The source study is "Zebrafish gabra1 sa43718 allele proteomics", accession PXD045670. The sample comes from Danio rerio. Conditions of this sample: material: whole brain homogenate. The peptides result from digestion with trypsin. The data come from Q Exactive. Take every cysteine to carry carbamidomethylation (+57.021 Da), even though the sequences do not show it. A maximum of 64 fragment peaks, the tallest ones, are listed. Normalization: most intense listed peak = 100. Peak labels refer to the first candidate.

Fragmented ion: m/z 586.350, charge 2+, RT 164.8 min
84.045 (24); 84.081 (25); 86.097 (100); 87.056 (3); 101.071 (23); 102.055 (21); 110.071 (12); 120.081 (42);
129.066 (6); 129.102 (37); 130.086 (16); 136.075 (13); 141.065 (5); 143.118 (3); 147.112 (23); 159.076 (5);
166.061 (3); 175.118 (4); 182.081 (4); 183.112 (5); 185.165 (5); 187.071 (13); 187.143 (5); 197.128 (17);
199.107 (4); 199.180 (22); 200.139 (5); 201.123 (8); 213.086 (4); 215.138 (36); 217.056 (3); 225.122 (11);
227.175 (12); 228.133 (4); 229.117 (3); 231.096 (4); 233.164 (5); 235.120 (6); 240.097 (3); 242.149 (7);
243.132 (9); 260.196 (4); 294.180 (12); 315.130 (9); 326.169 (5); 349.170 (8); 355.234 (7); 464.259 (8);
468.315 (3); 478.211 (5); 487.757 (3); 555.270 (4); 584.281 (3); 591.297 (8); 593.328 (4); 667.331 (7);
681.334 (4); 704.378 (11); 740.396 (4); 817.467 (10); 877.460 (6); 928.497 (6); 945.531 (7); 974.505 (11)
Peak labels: 147.112 y1 +K, 349.170 y3 +SD, 478.211 y4 +E, 591.297 y5 +L, 704.378 y6 +L, 817.467 y7 +L, 945.531 y8 +Q, 227.175 b2 +LL, 355.234 b3 +Q, 468.315 b4 +L, 129.102 y1-H2O, 130.086 y1-NH3, 928.497 y8-NH3, 464.259 y8-H2O²⁺, 199.180 a2, 84.045 immonium E-H2O, 84.081 immonium K-NH3, 86.097 immonium L/I, 101.071 immonium Q, 102.055 immonium E
Suggested sequence: LLQLLLESDK (0.99)
Modifications: none | Elemental formula: C53H94N12O17 | Theoretical neutral mass: 1170.6860 Da | Share of listed intensity explained: 53% | Bonds covered: 7 of 9 | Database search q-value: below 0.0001 | Organism: Danio rerio | Neutral mass: 1170.685 Da | Residues whose order the peaks leave open: S8-D9